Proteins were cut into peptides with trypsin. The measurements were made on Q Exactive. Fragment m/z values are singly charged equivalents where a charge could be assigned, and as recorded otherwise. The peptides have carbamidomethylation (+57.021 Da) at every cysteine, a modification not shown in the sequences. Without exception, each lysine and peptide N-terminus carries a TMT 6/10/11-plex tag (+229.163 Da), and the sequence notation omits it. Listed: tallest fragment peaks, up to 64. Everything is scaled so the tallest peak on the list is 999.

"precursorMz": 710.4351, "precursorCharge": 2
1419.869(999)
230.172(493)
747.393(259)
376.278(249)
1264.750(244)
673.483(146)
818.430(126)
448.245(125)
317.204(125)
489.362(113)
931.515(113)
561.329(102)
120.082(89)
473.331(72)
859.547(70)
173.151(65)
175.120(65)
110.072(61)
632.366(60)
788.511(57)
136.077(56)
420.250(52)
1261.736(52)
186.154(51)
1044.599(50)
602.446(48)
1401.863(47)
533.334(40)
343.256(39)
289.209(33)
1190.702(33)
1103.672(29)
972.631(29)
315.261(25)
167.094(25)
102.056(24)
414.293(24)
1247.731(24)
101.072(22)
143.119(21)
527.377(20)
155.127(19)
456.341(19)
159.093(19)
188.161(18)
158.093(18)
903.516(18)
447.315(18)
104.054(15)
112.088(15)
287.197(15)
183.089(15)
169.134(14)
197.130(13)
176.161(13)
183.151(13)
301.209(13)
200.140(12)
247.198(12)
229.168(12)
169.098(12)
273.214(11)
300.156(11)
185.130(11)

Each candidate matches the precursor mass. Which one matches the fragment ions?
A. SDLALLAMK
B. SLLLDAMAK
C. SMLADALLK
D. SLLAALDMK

Candidate C. Matched b and y fragment ions: 4 for A, 5 for B, 16 for C and 4 for D.

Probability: 99%
Marked peaks: 104.054 = imm. M, 230.172 = whole tag, 289.209 = a1, 300.156 = int LAD, 317.204 = b1, 376.278 = y1, 420.250 = a2, 448.245 = b2, 489.362 = y2, 533.334 = a3, 561.329 = b3, 602.446 = y3, 632.366 = b4, 673.483 = y4, 747.393 = b5, 788.511 = y5, 818.430 = b6, 859.547 = y6, 903.516 = a7, 931.515 = b7, 972.631 = y7, 1044.599 = b8, 1103.672 = y8, 1419.869 = prec